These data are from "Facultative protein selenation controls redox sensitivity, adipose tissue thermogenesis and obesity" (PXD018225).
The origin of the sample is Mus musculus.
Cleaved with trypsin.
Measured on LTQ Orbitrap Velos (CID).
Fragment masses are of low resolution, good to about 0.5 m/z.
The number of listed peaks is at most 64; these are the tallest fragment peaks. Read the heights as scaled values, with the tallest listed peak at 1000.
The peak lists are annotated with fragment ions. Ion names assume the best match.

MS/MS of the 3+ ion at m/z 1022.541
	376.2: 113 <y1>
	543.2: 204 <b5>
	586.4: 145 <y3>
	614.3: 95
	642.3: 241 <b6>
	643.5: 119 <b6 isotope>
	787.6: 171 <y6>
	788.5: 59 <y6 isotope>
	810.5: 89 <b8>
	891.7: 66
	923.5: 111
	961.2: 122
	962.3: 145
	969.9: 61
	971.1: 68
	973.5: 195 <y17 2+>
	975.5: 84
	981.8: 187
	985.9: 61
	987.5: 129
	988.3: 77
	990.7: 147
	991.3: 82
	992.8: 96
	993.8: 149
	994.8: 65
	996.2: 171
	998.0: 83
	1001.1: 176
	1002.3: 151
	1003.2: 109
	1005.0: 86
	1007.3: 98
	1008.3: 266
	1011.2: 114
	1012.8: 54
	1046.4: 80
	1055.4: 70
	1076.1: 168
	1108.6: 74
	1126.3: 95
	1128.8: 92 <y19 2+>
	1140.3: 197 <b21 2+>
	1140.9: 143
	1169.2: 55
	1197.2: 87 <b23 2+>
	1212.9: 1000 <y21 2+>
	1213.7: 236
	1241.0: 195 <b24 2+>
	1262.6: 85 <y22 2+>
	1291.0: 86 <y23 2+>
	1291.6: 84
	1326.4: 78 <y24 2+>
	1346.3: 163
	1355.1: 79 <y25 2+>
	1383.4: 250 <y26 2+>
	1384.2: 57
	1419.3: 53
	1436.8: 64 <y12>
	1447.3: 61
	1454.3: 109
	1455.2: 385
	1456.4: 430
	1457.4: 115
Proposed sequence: (+229.16)-AGGAGVPAFYTSTGYGTLVQEGGSPIK(+229.16) + a sodium ion in place of a proton (+21.982 Da) (site open) (confidence 0.90)
Source protein: Succinyl-CoA:3-ketoacid coenzyme A transferase 1, mitochondrial (Oxct1, Q9D0K2)
Protein positions: 147-173
Observed mass: 3064.601 Da